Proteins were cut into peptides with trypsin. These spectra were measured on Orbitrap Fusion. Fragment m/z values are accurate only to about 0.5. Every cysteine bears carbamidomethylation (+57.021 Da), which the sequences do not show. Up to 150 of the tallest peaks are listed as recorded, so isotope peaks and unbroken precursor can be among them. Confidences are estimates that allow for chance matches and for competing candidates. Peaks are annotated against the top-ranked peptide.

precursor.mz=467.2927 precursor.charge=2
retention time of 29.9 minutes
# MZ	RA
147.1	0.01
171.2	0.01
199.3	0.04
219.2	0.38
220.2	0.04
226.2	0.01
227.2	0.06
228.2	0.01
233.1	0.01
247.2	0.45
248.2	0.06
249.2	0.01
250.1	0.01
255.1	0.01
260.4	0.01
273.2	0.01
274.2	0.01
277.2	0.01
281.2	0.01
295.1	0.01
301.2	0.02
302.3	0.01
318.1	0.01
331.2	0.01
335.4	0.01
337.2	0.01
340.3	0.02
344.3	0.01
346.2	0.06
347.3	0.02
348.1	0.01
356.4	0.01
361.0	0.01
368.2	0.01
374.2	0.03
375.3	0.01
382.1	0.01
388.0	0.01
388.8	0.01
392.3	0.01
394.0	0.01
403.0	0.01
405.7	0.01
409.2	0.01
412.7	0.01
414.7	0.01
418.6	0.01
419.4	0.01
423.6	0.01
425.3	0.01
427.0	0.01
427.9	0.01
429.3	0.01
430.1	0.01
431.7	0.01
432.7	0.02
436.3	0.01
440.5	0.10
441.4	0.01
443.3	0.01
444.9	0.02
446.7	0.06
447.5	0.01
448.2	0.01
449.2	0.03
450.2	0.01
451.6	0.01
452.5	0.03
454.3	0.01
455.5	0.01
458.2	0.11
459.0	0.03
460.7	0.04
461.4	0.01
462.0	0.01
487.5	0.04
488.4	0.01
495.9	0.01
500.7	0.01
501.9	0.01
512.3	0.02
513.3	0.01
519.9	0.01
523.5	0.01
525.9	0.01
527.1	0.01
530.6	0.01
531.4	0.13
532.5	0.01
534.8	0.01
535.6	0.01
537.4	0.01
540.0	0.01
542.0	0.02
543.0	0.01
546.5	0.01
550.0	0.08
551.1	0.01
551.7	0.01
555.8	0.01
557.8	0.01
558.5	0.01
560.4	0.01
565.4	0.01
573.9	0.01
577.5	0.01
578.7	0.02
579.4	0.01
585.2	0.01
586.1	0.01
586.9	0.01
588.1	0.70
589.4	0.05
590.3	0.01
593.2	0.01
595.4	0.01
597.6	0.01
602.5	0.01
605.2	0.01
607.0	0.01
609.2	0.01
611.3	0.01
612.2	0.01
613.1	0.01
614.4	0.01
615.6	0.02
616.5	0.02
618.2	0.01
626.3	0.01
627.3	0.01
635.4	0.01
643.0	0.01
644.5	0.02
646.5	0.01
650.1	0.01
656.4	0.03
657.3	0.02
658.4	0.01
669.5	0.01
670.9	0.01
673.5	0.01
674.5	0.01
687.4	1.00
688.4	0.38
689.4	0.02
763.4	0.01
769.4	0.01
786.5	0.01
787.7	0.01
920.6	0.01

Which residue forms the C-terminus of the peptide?
That is lysine (K).

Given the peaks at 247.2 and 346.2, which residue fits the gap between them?
For a gap of 99.0, the match is valine (V), with residue mass 99.1.

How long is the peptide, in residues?
It has 8 residues.

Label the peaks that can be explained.
374.2 y3; 487.5 y4; 687.4 y6; 247.2 b2; 346.2 b3; 656.4 b6-H2O; 219.2 a2; 458.2 prec-H2O^2+; 488.4 y4 M+1; 657.3 b6-H2O M+1; 688.4 y6 M+1

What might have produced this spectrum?
FVVTLNLK
ID confidence: near certain, 99%

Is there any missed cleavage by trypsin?
There are none.

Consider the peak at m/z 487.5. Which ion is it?
m/z 487.5 represents y4, namely the last 4 residues (LNLK), charge 1+.